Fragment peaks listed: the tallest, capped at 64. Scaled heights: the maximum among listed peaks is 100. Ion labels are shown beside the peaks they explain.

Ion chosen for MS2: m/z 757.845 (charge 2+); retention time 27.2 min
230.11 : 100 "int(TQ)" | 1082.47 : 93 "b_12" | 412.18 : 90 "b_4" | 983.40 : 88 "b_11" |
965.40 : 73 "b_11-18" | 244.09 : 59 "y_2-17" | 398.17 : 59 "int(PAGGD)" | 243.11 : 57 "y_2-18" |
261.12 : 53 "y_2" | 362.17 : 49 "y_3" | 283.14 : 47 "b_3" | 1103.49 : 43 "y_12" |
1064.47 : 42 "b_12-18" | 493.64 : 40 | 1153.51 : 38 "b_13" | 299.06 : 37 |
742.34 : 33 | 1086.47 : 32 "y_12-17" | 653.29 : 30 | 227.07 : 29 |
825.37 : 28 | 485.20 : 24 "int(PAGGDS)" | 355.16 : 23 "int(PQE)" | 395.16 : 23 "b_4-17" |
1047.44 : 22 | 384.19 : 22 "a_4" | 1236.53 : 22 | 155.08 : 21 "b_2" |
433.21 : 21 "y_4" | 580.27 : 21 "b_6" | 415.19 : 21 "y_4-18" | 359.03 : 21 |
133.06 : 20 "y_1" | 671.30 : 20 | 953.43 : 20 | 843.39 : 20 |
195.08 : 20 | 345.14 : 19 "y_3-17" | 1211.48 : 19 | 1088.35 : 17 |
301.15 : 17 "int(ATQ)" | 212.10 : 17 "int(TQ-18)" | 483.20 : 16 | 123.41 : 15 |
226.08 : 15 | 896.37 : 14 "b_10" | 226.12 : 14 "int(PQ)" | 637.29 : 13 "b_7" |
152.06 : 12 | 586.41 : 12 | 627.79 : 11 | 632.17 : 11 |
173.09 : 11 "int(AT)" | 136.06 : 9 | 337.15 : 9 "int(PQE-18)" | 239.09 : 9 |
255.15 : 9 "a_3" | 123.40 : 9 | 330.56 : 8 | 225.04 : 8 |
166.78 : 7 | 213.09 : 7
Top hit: GPQEPAGGDSSVATQN, probability 0.99
Intensity explained: 70%
Neutral mass: 1513.675 Da
Order not fixed by the main ion series: G1-P2, P5-A6, G8-S10

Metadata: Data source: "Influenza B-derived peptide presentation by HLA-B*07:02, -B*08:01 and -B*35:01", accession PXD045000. The material is from Homo sapiens. Recorded for this sample: strain: C1R.B*35:01; material: B-lymphoblastoid cells; genotype: transfected with HLA-B*35:01; treatment: uninfected; extract: HLA class I peptides immunopurified with W6/32 antibody; fraction: pool 4. The peptides were not produced by a protease digestion step. Run on Q Exactive.